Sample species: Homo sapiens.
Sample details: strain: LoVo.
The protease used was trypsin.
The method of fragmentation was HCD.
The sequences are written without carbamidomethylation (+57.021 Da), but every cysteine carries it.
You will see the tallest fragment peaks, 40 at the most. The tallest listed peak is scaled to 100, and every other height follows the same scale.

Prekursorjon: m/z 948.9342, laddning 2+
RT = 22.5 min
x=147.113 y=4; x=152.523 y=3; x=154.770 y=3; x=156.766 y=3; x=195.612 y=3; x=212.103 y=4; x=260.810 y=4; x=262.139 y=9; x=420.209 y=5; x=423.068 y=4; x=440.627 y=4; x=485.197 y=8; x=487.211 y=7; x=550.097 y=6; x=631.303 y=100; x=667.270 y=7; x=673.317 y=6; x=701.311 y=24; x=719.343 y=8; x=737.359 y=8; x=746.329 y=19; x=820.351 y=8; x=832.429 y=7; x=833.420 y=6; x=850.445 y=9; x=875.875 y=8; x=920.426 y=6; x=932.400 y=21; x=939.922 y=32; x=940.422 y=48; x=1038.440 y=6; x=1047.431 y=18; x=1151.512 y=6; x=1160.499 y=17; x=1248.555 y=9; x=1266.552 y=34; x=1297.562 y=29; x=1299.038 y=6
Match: EKNDIHLDADDPNSADK
Posterior probability: 0.99
Close rivals: none close
PTMs: none; Calculated mass: 1895.8497 Da; Share of listed intensity explained: 84%; Protein: Protein SCAF11 (SCAF11, Q99590); Position in protein: 999-1015; Protein's organism: Homo sapiens; Residues whose order the peaks leave open: E1-K2, N3-D4, A9-D10, P12-N13, S14-A15
Matched peaks:
  147.113 y1
  262.139 y2
  420.209 y4
  631.303 y6
  746.329 y7
  932.400 y9
  1047.431 y10
  1160.499 y11
  1297.562 y12
  820.351 y15²⁺
  487.211 b4
  737.359 b6
  850.445 b7
  1151.512 b10
  1266.552 b11
  875.875 b16²⁺
  719.343 b6-H2O
  832.429 b7-H2O
  833.420 b7-NH3
  1248.555 b11-H2O
  673.317 b12-H2O²⁺
  939.922 parent-H2O²⁺
  940.422 parent-NH3²⁺
  212.103 internal-PN
  485.197 internal-PNSAD